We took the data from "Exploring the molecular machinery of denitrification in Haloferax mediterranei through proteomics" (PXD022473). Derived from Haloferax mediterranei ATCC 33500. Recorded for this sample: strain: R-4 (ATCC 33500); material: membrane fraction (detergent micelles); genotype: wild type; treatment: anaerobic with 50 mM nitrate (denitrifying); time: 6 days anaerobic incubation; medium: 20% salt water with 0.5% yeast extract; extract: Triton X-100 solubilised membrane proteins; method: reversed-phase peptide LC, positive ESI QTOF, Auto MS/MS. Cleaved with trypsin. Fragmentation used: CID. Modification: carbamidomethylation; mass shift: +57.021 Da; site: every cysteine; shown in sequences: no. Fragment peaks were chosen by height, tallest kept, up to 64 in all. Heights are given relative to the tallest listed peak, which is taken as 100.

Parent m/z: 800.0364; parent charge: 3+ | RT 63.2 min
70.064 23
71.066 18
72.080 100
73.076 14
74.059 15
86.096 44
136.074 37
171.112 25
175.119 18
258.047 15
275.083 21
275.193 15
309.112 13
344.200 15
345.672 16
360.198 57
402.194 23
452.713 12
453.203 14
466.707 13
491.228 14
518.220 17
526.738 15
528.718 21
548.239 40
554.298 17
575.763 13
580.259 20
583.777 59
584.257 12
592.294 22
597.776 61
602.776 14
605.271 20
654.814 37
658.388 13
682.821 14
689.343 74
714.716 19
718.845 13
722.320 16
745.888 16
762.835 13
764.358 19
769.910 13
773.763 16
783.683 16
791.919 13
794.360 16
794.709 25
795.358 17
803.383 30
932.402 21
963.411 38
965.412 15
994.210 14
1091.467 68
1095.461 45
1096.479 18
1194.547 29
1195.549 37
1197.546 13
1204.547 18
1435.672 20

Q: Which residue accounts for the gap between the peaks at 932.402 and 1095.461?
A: The residue mass of tyrosine (Y) is 163.063, which matches the gap of 163.059.

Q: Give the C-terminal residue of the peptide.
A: The residue is arginine (R).

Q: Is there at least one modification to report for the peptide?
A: None.

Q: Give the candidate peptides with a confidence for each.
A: VDADRDPYYVLGACNPTMANR
Match probability: 99%

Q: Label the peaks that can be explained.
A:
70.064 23 imm P
71.066 18 ?
72.080 100 imm V
73.076 14 ?
74.059 15 imm T
86.096 44 imm L/I
136.074 37 imm Y
171.112 25 internal-LG
175.119 18 y1
258.047 15 ?
275.083 21 internal-CN
275.193 15 ?
309.112 13 ?
344.200 15 ?
345.672 16 ?
360.198 57 y3
402.194 23 y7++
452.713 12 ?
453.203 14 ?
466.707 13 b8++
491.228 14 ?
518.220 17 ?
526.738 15 ?
528.718 21 ?
548.239 40 b9++
554.298 17 ?
575.763 13 ?
580.259 20 ?
583.777 59 ?
584.257 12 ?
592.294 22 y5
597.776 61 b10++
602.776 14 y11++
605.271 20 ?
654.814 37 ?
658.388 13 ?
682.821 14 b12++
689.343 74 y6
714.716 19 ?
718.845 13 ?
722.320 16 ?
745.888 16 ?
762.835 13 ?
764.358 19 ?
769.910 13 ?
773.763 16 ?
783.683 16 ?
791.919 13 ?
794.360 16 precursor-NH3+++
794.709 25 ?
795.358 17 ?
803.383 30 y7
932.402 21 b8
963.411 38 y8
965.412 15 ?
994.210 14 ?
1091.467 68 y10
1095.461 45 b9
1096.479 18 ?
1194.547 29 b10
1195.549 37 b10 isotope
1197.546 13 ?
1204.547 18 y11
1435.672 20 b13